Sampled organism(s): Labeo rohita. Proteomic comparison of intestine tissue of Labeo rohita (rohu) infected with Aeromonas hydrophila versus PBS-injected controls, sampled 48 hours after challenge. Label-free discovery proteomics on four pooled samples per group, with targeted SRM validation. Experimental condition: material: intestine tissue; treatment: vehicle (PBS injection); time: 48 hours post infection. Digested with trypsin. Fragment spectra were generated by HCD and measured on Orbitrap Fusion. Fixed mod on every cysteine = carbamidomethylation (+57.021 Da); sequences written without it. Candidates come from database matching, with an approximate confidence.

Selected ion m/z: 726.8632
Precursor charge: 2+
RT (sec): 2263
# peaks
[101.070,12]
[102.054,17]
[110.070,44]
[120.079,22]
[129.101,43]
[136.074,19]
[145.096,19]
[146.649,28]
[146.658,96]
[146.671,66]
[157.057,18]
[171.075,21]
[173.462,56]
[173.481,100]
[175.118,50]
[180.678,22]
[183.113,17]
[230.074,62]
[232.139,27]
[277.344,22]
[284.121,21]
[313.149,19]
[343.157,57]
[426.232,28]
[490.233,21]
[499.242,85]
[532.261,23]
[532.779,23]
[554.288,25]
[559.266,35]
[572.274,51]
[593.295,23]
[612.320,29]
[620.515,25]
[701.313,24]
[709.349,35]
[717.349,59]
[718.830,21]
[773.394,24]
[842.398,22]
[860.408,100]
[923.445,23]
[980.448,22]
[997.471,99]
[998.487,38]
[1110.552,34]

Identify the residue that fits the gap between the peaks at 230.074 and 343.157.
The spacing of 113.083 matches leucine or isoleucine (L/I), whose residue mass is 113.084.

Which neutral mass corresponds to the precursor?
The neutral mass is 1451.712 Da, from (m/z − 1.00728) × 2.

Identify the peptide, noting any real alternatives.
- NDILHSENVQAGR	99%

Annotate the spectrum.
ion	m/z
imm Q	101.070
imm E	102.054
imm H	110.070
y1	175.118
b2	230.074
y2	232.139
b3	343.157
y9-H2O++	490.233
y9++	499.242
b5	593.295
y11++	612.320
y7	773.394
y8-H2O	842.398
y8	860.408
y9-NH3	980.448
y9	997.471
y10	1110.552

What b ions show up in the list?
b2, b3 and b5.